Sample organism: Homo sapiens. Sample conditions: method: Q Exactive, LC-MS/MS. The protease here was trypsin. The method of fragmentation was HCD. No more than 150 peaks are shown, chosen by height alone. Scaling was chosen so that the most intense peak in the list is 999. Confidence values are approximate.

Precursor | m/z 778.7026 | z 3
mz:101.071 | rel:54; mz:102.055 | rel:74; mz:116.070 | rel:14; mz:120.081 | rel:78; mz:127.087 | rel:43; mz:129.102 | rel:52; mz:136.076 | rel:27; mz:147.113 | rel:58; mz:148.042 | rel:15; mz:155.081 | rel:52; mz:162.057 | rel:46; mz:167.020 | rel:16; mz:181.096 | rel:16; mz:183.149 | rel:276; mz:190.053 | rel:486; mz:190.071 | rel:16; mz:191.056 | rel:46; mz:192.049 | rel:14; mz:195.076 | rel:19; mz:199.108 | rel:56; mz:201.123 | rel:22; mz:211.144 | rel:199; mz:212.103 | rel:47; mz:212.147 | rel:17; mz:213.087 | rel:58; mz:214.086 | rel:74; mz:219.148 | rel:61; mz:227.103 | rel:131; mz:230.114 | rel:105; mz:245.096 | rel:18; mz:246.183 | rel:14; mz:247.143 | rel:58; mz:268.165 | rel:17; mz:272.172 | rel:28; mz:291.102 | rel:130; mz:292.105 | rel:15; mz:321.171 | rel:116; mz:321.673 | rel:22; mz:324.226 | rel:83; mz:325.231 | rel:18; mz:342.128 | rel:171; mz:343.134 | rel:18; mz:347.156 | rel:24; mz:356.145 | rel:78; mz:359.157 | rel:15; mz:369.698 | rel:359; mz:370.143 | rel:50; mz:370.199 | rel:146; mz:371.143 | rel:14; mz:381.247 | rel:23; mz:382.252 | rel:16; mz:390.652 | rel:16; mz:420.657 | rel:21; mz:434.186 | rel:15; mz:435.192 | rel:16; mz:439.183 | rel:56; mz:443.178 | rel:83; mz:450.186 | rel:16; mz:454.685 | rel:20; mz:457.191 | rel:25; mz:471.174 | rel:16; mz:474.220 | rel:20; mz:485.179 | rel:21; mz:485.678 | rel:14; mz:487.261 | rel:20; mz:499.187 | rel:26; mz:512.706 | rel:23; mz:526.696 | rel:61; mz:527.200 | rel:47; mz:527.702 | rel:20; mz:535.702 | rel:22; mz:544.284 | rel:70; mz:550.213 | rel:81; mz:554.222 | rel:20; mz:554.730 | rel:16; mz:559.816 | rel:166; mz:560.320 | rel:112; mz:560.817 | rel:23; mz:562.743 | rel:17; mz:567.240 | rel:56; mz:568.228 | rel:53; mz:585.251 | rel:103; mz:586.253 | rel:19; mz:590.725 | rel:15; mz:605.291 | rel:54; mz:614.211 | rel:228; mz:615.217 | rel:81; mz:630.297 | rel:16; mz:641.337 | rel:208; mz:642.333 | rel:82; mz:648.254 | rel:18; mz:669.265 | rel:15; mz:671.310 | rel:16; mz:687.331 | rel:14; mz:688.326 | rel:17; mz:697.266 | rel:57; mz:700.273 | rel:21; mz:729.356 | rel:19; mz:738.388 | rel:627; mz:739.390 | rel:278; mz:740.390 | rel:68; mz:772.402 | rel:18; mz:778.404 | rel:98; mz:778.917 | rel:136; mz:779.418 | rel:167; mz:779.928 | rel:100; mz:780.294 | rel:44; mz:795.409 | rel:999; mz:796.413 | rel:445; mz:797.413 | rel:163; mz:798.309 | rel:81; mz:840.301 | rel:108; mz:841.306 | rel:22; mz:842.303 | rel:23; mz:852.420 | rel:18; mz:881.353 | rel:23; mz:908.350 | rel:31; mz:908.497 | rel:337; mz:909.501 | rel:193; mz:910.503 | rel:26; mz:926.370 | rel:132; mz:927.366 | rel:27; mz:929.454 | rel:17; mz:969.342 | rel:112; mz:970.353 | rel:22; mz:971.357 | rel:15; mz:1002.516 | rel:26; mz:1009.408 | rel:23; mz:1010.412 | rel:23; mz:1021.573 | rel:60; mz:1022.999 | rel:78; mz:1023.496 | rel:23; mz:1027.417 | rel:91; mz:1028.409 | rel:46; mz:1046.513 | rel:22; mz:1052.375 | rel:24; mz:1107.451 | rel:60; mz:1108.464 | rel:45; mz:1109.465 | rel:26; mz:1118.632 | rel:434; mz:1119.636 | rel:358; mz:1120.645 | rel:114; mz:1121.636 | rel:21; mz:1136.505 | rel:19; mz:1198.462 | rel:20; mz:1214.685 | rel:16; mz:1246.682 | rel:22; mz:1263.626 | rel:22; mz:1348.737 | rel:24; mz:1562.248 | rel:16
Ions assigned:
Imm-Q 101.071
Imm-E 102.055
internal GP-CO 127.087
internal GP 155.081
a1 162.057
internal TP-H2O 181.096
internal PL-CO 183.149
b1 190.053
b1 M+1 191.056
internal TP 199.108
internal PL 211.144
internal PGG 212.103
internal PL M+1 212.147
internal DP 213.087
b2-CH4SO 227.103
internal TQ 230.114
internal LGP 268.165
y2 272.172
b2 291.102
b2 M+1 292.105
y7 2+ 321.171
y7 2+ M+1 321.673
internal PLL 324.226
internal PLL M+1 325.231
internal PED 342.128
internal PED M+1 343.134
internal PEE 356.145
internal ETQ 359.157
y8 2+ 369.698
b3-H2O 370.143
y8 2+ M+1 370.199
b3-H2O M+1 371.143
internal PLLG 381.247
internal PEDP 439.183
internal TPED 443.178
internal PEET 457.191
internal EDPE 471.174
y5 487.261
b4-H2O 499.187
y6 544.284
y12 2+ 559.816
y12 2+ M+1 560.320
y12 2+ M+2 560.817
b5-CH4SO 568.228
internal PEETQ 585.251
internal PEETQ M+1 586.253
b5-H2O 614.211
b5-H2O M+1 615.217
y7 641.337
internal PEDPEE 697.266
y8 738.388
y8 M+1 739.390
y8 M+2 740.390
y9 795.409
y9 M+1 796.413
y9 M+2 797.413
b7-H2O 840.301
b7-H2O M+1 841.306
b7-H2O M+2 842.303
y10 908.497
y10 M+1 909.501
y10 M+2 910.503
b8-H2O 969.342
b8-H2O M+1 970.353
b8-H2O M+2 971.357
y11 1021.573
y12 1118.632
y12 M+1 1119.636
y12 M+2 1120.645
b10-H2O 1198.462
y13 1246.682
Proposed peptide: (+42.01)-M(+15.99)TPEDPEETQPLLGPPGGSAPR [secure]
Chemical formula: C99H156N26O37S | Matched intensity: 75% | Bond coverage: 12 of 21 | Source protein: Solute carrier family 2, facilitated glucose transporter member 8 (SLC2A8, Q9NY64) | Protein positions: 1-22 | Taxon: Homo sapiens | Neutral mass: 2333.086 Da